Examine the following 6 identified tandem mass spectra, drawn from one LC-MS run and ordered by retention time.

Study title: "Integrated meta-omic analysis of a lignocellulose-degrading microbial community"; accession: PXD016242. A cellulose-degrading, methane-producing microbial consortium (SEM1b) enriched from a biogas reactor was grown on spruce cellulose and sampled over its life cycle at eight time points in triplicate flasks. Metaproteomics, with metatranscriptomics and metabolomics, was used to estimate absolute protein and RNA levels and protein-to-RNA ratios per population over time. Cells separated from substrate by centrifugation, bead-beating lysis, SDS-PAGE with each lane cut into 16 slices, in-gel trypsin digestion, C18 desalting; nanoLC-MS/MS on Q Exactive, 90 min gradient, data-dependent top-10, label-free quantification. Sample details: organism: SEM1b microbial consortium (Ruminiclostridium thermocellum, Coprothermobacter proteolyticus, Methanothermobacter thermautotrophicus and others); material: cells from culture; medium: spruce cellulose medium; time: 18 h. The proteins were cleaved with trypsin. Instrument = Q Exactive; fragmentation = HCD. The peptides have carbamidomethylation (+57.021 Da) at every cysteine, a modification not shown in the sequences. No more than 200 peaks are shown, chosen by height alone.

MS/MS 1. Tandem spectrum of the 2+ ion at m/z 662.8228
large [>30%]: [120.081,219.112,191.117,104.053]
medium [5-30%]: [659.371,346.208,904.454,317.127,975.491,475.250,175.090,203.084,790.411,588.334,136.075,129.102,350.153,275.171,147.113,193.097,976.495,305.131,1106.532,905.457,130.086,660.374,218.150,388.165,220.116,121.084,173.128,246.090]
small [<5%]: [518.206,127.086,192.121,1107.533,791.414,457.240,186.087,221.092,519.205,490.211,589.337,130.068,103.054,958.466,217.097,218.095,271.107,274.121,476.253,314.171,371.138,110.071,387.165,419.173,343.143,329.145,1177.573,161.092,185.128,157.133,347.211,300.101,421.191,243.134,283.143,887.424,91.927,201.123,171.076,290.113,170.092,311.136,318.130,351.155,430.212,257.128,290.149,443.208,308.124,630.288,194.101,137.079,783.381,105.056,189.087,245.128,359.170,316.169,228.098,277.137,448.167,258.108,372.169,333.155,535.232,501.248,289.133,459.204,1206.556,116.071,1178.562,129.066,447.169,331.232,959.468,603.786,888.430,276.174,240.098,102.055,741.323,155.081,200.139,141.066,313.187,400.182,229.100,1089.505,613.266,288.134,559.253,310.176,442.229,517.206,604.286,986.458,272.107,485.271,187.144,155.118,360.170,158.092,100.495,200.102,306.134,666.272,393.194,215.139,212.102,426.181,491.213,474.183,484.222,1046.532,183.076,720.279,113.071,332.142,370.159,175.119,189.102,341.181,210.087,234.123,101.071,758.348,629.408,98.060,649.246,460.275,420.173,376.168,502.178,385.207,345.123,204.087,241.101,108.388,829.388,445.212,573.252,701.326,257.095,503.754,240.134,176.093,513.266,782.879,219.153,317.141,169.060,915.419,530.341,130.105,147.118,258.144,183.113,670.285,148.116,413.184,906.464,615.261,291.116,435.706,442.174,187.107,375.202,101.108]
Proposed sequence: FAMANMAIEAGAK, near certain, 99%
Modifications: none
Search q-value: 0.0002
Peak annotations: {"120.081": "imm F", "219.112": "b2", "191.117": "a2", "104.053": "imm M", "659.371": "y7", "346.208": "y4", "904.454": "y9", "317.127": "int(MAN)", "975.491": "y10", "475.250": "y5", "175.090": "int(AM-CO)", "203.084": "int(AM)", "790.411": "y8", "588.334": "y6", "129.102": "y1-H2O", "350.153": "b3", "275.171": "y3", "147.113": "y1", "976.495": "y10 13C", "1106.532": "y11", "905.457": "y9 13C", "130.086": "y1-NH3", "660.374": "y7 13C", "218.150": "y2", "388.165": "int(AMAN)", "220.116": "b2 13C", "121.084": "imm F 13C", "246.090": "int(NM)", "518.206": "b5-NH3", "192.121": "a2 13C", "1107.533": "y11 13C", "791.414": "y8 13C", "457.240": "y5-H2O", "186.087": "int(AN)", "589.337": "y6 13C", "958.466": "y10-NH3", "218.095": "int(NM-CO)", "274.121": "int(AMA)", "476.253": "y5 13C", "314.171": "int(AIE)", "329.145": "int(EAGA)", "1177.573": "y12", "185.128": "int(AI)", "157.133": "int(AI-CO)", "347.211": "y4 13C", "421.191": "b4", "243.134": "int(IE)", "887.424": "y9-NH3", "201.123": "y2-NH3", "318.130": "int(MAN) 13C", "351.155": "b3 13C", "430.212": "int(NMAI)", "105.056": "imm M 13C", "316.169": "int(MAI)", "448.167": "int(MANM)", "258.108": "int(EAG)", "535.232": "b5", "129.066": "int(AG)", "959.468": "y10-NH3 13C", "888.430": "y9-NH3 13C", "276.174": "y3 13C", "240.098": "int(EAG-H2O)", "102.055": "imm E", "200.139": "y2-H2O", "158.092": "int(AN-CO)", "200.102": "int(AGA)", "666.272": "b6", "393.194": "a4", "215.139": "int(IE-CO)", "720.279": "b7-NH3", "332.142": "b3-H2O", "101.071": "int(AG-CO)", "649.246": "b6-NH3", "385.207": "int(AIEA)", "204.087": "int(AM) 13C", "445.212": "int(MAIE)", "176.093": "int(AM-CO) 13C", "219.153": "y2 13C", "130.105": "y1-H2O 13C", "258.144": "y3-NH3", "148.116": "y1 13C", "906.464": "y9 13C2", "101.108": "imm K"}
Likely also present: GYSIGTSLCEDDKVELAK/3 at m/z 662.32, with b2 221.092, b3 308.124, y3 331.232, y4 460.275, y9 1046.532

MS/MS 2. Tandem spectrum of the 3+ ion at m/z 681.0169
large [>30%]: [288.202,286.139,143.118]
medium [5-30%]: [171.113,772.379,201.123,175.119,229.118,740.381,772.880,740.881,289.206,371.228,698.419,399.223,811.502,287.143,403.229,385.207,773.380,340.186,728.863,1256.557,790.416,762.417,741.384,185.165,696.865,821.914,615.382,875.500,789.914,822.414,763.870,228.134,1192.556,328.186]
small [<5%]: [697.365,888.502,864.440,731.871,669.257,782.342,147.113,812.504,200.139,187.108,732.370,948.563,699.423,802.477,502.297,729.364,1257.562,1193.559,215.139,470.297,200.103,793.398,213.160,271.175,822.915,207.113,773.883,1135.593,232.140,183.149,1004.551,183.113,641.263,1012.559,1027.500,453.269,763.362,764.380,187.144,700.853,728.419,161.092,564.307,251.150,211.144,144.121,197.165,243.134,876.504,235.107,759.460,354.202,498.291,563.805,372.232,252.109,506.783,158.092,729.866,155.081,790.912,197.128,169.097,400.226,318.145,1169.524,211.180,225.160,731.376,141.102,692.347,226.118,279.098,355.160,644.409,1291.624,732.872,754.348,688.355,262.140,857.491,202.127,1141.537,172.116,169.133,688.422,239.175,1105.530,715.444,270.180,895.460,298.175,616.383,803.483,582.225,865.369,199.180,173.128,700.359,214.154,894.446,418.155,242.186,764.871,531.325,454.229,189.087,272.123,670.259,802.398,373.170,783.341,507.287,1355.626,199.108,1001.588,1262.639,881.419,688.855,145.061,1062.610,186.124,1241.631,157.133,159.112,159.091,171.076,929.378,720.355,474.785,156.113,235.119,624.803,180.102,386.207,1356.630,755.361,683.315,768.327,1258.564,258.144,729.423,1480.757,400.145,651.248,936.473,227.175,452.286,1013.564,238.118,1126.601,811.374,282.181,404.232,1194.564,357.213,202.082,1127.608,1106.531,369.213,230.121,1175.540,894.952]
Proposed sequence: GIDLVSGGTDNHLM[Oxidation]LVDLR, near certain, 99%
Modifications: oxidation on M14
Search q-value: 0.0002
Peak annotations: {"288.202": "y2", "286.139": "b3", "143.118": "a2", "171.113": "b2", "772.379": "y14^2", "201.123": "int(ID-CO)", "175.119": "y1", "229.118": "int(ID)", "740.381": "y14-CH4SO^2", "772.880": "y14^2 13C", "740.881": "y14-CH4SO^2 13C", "289.206": "y2 13C", "371.228": "a4", "698.419": "y6-CH4SO", "399.223": "b4", "811.502": "y7-CH4SO", "287.143": "b3 13C", "403.229": "y3", "773.380": "y14^2 13C2", "728.863": "y13^2", "790.416": "y15-CH4SO^2 13C", "762.417": "y6", "741.384": "y14-CH4SO^2 13C2", "185.165": "int(LV-CO)", "696.865": "y13-CH4SO^2", "821.914": "y15^2", "615.382": "y5", "875.500": "y7", "789.914": "y15-CH4SO^2", "822.414": "y15^2 13C", "763.870": "y14-NH3^2", "328.186": "int(DLV)", "697.365": "y13-CH4SO^2 13C", "812.504": "y7-CH4SO 13C", "187.108": "int(VS)", "948.563": "y8-CH4SO", "699.423": "y6-CH4SO 13C", "502.297": "y4", "729.364": "y13^2 13C", "470.297": "a5", "213.160": "int(LV)", "271.175": "y2-NH3", "822.915": "y15^2 13C2", "773.883": "y14^2 13C3", "1012.559": "y8", "564.307": "y9^2 13C", "251.150": "int(HL)", "144.121": "a2 13C", "876.504": "y7 13C", "498.291": "b5", "563.805": "y9^2", "372.232": "a4 13C", "252.109": "int(NH)", "506.783": "y8^2", "158.092": "y1-NH3", "729.866": "y13^2 13C2", "790.912": "y15-CH4SO^2 13C2", "169.097": "int(VS-H2O)", "400.226": "b4 13C", "857.491": "y7-H2O", "202.127": "int(ID-CO) 13C", "172.116": "b2 13C", "616.383": "y5 13C", "700.359": "y12^2", "507.287": "y8^2 13C", "145.061": "int(SG)", "1062.610": "y9-CH4SO", "1241.631": "y10", "159.112": "int(VS-CO)", "720.355": "y13-NH3^2", "474.785": "y8-CH4SO^2", "258.144": "a3", "1013.564": "y8 13C", "1126.601": "y9", "404.232": "y3 13C", "357.213": "int(LVSG)", "202.082": "int(SGG)", "1127.608": "y9 13C", "230.121": "int(ID) 13C"}

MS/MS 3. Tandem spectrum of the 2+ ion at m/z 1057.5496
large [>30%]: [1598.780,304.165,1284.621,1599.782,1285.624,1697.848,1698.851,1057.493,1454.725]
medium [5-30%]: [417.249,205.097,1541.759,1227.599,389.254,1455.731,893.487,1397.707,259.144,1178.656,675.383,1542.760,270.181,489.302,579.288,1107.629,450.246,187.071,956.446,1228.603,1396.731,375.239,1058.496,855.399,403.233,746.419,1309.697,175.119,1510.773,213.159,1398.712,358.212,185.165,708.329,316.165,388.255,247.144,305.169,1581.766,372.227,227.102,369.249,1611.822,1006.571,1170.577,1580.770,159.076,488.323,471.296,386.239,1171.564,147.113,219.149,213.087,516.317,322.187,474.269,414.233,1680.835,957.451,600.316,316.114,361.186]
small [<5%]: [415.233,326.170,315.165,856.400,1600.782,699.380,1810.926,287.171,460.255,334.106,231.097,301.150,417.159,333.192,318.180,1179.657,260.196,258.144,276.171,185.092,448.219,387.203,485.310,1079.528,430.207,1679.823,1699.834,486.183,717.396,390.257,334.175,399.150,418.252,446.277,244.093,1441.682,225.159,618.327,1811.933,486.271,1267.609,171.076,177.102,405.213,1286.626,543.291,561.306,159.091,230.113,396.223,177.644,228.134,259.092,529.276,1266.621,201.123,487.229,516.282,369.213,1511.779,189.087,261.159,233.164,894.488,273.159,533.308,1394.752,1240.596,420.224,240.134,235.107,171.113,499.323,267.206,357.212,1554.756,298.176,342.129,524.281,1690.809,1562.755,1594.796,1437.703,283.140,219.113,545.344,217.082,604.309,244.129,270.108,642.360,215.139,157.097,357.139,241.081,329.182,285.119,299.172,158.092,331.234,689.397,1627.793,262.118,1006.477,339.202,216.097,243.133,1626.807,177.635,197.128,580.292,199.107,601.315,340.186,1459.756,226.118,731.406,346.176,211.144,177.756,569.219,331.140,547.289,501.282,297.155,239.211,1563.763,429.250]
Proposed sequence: FGVIVGSGIGGITTFEEQFR, near certain, 99%
Modifications: none
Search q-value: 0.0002
Peak annotations: {"1598.780": "y15", "304.165": "b3", "1284.621": "y11", "1599.782": "y15 13C", "1285.624": "y11 13C", "1697.848": "y16", "1454.725": "y13", "417.249": "b4", "205.097": "b2", "1541.759": "y14", "1227.599": "y10", "389.254": "a4", "1455.731": "y13 13C", "1397.707": "y12", "1542.760": "y14 13C", "270.181": "int(GVI)", "579.288": "y4", "450.246": "y3", "956.446": "y7", "1228.603": "y10 13C", "855.399": "y6", "175.119": "y1", "213.159": "int(VI)", "1398.712": "y12 13C", "185.165": "int(VI-CO)", "708.329": "y5", "305.169": "b3 13C", "1581.766": "y15-NH3", "369.249": "int(GVIV)", "1170.577": "y9", "1580.770": "y15-H2O", "488.323": "a5", "516.317": "b5", "322.187": "y2", "1680.835": "y16-NH3", "957.451": "y7 13C", "315.165": "int(GSGI)", "856.400": "y6 13C", "1600.782": "y15 13C2", "699.380": "b8-H2O", "1810.926": "y17", "231.097": "int(EE-CO)", "301.150": "int(VGSG)", "258.144": "int(SGI)", "276.171": "a3", "1679.823": "y16-H2O", "717.396": "b8", "390.257": "a4 13C", "418.252": "b4 13C", "1811.933": "y17 13C", "177.102": "a2", "1286.626": "y11 13C2", "228.134": "int(GIG)", "259.092": "int(EE)", "1266.621": "y11-H2O", "240.134": "int(SGI-H2O)", "171.113": "int(GI)", "357.212": "int(IVGS)", "1437.703": "y13-NH3", "244.129": "int(VGS)", "642.360": "b7-H2O", "215.139": "int(IT)", "157.097": "int(GV)", "241.081": "int(EE-H2O)", "329.182": "int(GGIT)", "158.092": "y1-NH3", "689.397": "a8", "197.128": "int(IT-H2O)", "580.292": "y4 13C", "226.118": "int(VGS-H2O)"}
Likely also present: GEETSTNSMATIFAWTGALK/2 at m/z 1058.00, with y1 147.113, b2 187.071, y2 260.196, b3 316.114, y3 331.234, y4 388.255, b4 417.159, y5 489.302, y6 675.383, y7 746.419, y8 893.487, y9 1006.571, y11 1178.656, y12 1309.697, y13 1396.731, y14 1510.773, y15 1611.822, y16 1698.851

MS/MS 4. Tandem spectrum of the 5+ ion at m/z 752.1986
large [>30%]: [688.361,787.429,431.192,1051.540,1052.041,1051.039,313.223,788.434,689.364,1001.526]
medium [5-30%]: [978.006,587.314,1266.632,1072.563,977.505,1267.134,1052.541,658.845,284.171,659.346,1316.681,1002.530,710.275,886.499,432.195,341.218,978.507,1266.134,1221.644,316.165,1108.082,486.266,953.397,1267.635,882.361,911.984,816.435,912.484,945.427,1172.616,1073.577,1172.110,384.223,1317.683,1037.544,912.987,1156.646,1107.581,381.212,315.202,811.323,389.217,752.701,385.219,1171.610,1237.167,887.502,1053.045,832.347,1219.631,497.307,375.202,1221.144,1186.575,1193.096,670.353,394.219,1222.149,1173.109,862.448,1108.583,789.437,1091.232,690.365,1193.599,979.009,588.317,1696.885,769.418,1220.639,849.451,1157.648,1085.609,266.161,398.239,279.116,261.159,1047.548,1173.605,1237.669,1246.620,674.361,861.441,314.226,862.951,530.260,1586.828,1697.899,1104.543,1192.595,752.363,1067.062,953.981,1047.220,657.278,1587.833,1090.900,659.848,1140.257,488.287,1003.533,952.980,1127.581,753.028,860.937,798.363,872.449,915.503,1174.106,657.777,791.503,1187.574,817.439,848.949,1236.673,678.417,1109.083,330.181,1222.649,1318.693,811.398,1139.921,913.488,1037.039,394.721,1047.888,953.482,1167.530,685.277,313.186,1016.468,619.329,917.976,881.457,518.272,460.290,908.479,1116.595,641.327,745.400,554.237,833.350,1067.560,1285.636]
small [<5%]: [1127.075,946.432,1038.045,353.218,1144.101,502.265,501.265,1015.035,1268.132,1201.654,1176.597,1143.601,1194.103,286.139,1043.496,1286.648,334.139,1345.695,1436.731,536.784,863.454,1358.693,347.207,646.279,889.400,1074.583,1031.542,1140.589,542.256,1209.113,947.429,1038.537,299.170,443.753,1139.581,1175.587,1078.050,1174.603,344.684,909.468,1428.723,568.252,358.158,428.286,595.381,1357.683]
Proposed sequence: VGAIFMVDMAHIAGLVAAGVHPSPVPFADVVTTTTHK, very likely, 90%
Modifications: none
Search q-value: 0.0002
Peak annotations: {"688.361": "y6", "787.429": "y7", "431.192": "int(PFAD)", "313.223": "a4", "788.434": "y7 13C", "689.364": "y6 13C", "1001.526": "y9", "587.314": "y5", "1072.563": "y10", "658.845": "y12^2", "284.171": "y2", "659.346": "y12^2 13C", "1316.681": "y12", "1002.530": "y9 13C", "886.499": "y8", "432.195": "int(PFAD) 13C", "341.218": "b4", "316.165": "int(PFA)", "1108.082": "y22-NH3^2 13C", "486.266": "y4", "1172.616": "b24^2 13C2", "1172.110": "b24^2 13C", "1317.683": "y12 13C", "1107.581": "y22-NH3^2", "381.212": "int(PSPV)", "389.217": "int(GAIF)", "385.219": "y3", "1171.610": "b24^2", "1237.167": "y25^2 13C", "887.502": "y8 13C", "1219.631": "y11", "670.353": "y6-H2O", "394.219": "y7^2", "1173.109": "b24^2 13C3", "1108.583": "y22-NH3^2 13C2", "789.437": "y7 13C2", "690.365": "y6 13C2", "588.317": "y5 13C", "1696.885": "b17", "769.418": "y7-H2O", "1220.639": "y11 13C", "849.451": "b17^2 13C", "266.161": "y2-H2O", "1237.669": "y25^2 13C2", "314.226": "a4 13C", "530.260": "int(PFADV)", "1697.899": "b17 13C", "659.848": "y12^2 13C2", "1140.257": "y33^3 13C2", "488.287": "b5", "1003.533": "y9 13C2", "848.949": "b17^2", "1236.673": "y25^2", "1109.083": "y22-NH3^2 13C3", "1318.693": "y12 13C2", "1139.921": "y33^3 13C", "394.721": "y7^2 13C", "619.329": "b6", "460.290": "a5", "908.479": "y17-H2O^2", "1285.636": "b12", "501.265": "y9^2", "286.139": "int(ADV)", "1286.648": "b12 13C", "334.139": "int(FAD)", "536.784": "y10^2", "1140.589": "y33^3 13C3", "299.170": "int(VAAG)", "443.753": "y8^2", "1139.581": "y33^3", "344.684": "y6^2"}

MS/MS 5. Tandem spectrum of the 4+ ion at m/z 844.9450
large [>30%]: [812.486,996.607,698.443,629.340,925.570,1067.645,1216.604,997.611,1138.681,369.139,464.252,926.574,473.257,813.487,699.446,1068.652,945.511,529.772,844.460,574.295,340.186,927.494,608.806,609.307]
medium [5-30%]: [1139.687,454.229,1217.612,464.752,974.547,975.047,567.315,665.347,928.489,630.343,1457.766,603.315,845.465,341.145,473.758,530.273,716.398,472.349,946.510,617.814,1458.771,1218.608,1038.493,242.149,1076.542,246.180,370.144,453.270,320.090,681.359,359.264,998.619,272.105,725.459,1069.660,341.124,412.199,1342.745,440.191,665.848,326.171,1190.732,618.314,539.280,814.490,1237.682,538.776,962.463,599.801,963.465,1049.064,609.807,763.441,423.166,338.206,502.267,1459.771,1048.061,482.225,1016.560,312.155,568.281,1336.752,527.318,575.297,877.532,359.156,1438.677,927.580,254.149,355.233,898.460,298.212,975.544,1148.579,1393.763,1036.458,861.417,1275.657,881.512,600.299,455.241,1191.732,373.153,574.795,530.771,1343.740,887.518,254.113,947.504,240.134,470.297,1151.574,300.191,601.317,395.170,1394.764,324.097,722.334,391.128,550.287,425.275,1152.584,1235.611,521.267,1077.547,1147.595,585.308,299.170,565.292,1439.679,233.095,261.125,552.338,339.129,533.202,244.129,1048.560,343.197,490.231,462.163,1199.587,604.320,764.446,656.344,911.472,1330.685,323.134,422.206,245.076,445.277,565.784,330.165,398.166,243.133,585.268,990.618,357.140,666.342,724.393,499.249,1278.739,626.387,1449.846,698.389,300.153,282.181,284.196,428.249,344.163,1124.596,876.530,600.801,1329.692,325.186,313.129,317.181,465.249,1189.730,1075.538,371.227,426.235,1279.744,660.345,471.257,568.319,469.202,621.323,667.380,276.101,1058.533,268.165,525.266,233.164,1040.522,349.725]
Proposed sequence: QILM[Oxidation]TLQTMASLVETSGVDGM[Oxidation]AAAINPELLVK, near certain, 98%
Modifications: oxidation on M4 and oxidation on M21
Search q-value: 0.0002
Peak annotations: {"812.486": "y7", "996.607": "y9", "698.443": "y6", "925.570": "y8", "1067.645": "y10", "997.611": "y9 13C", "1138.681": "y11", "926.574": "y8 13C", "813.487": "y7 13C", "699.446": "y6 13C", "1068.652": "y10 13C", "945.511": "b8", "340.186": "int(PEL)", "927.494": "b8-H2O", "1139.687": "y11 13C", "454.229": "int(INPE)", "928.489": "b8-H2O 13C", "1457.766": "y14", "603.315": "b5", "341.145": "int(NPE)", "716.398": "b6", "472.349": "y4", "946.510": "b8 13C", "1458.771": "y14 13C", "242.149": "b2", "1076.542": "b9", "246.180": "y2", "453.270": "int(PELL)", "320.090": "int(DGM[Oxidation])", "359.264": "y3", "998.619": "y9 13C2", "1069.660": "y10 13C2", "1342.745": "y13", "814.490": "y7 13C2", "338.206": "b3-NH3", "502.267": "b4", "1459.771": "y14 13C2", "312.155": "int(VET-H2O)", "359.156": "int(SGVD)", "927.580": "y8 13C2", "355.233": "b3", "1393.763": "y14-CH4SO", "881.512": "b8-CH4SO", "1343.740": "y13 13C", "300.191": "int(SLV)", "1394.764": "y14-CH4SO 13C", "391.128": "int(DGM[Oxidation]A)", "1077.547": "b9 13C", "585.308": "b5-H2O", "299.170": "int(AIN)", "552.338": "int(PELLV)", "244.129": "int(SGV)", "343.197": "int(TLQ)", "490.231": "int(M[Oxidation]TLQ)", "604.320": "b5 13C", "323.134": "int(NPE-H2O)", "330.165": "int(VET)", "1278.739": "y13-CH4SO", "698.389": "b6-H2O", "282.181": "int(SLV-H2O)", "1329.692": "b12-H2O", "325.186": "int(INP)", "371.227": "int(ASLV)", "1279.744": "y13-CH4SO 13C", "276.101": "int(GM[Oxidation]A)", "1058.533": "b9-H2O", "349.725": "y6^2"}

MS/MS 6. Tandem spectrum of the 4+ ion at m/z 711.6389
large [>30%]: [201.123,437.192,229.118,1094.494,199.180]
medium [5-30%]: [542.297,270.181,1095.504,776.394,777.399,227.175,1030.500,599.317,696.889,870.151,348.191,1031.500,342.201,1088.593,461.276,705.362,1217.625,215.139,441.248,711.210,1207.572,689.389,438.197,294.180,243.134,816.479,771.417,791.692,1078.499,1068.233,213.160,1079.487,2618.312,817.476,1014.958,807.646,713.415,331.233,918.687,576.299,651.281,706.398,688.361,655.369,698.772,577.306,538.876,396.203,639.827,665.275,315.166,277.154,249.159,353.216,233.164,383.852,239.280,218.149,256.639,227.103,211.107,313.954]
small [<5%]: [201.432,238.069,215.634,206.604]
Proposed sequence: IGVIENLIDKVDTLIIGGGM[Oxidation]AYTFFK, very likely, 90%
Modifications: oxidation on M20
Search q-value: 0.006
Peak annotations: {"1094.494": "y10", "542.297": "y4", "270.181": "b3", "1095.504": "y10 13C", "776.394": "y6", "777.399": "y6 13C", "1030.500": "y10-CH4SO", "696.889": "b13-H2O^2", "1031.500": "y10-CH4SO 13C", "342.201": "int(VIE)", "705.362": "y5", "441.248": "y3", "1207.572": "y11", "294.180": "y2", "655.369": "b12^2", "277.154": "y2-NH3"}